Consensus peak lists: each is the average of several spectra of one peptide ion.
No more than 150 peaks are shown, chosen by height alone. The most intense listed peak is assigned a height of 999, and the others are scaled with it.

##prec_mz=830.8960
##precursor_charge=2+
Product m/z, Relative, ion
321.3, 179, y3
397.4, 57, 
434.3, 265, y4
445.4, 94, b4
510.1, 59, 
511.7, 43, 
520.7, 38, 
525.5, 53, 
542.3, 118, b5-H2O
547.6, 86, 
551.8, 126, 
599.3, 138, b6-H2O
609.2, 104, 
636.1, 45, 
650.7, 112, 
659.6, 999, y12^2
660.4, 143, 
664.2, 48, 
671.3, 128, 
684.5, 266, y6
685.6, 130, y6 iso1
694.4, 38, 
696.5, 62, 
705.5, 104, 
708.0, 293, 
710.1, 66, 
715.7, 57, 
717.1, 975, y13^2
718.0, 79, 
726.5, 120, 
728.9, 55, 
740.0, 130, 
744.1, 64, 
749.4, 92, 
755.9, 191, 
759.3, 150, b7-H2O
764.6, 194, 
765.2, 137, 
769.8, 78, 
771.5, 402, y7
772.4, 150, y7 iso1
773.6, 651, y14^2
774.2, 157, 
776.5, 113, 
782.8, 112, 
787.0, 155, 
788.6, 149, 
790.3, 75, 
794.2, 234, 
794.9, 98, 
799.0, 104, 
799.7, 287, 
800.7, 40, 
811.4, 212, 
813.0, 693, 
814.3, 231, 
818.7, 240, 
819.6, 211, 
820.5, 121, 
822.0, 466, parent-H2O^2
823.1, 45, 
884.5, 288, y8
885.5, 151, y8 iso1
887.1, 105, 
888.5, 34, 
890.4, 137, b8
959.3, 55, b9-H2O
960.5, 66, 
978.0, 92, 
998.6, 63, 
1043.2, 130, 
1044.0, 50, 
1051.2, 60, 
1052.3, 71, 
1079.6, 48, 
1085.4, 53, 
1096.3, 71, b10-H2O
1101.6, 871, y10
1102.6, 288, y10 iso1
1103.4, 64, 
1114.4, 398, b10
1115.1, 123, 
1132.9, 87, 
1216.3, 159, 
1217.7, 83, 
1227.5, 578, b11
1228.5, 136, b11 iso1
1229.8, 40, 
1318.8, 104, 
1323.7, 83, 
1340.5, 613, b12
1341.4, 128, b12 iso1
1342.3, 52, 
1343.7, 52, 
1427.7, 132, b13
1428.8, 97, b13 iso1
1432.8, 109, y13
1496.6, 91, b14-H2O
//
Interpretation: DLDTDGC[+57.0215]LSHILSSK [secure, 99%]
Elemental formula: C68H113N19O27S; Share of listed intensity explained: 54%; Bond coverage: 12 of 14; Protein's organism: Gallus gallus; Residues the ladder does not order: G6-C7, S14-K15

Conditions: This one is from Gallus gallus. The data were collected using CID fragmentation. The fragment scans are low resolution (about ±0.5 m/z).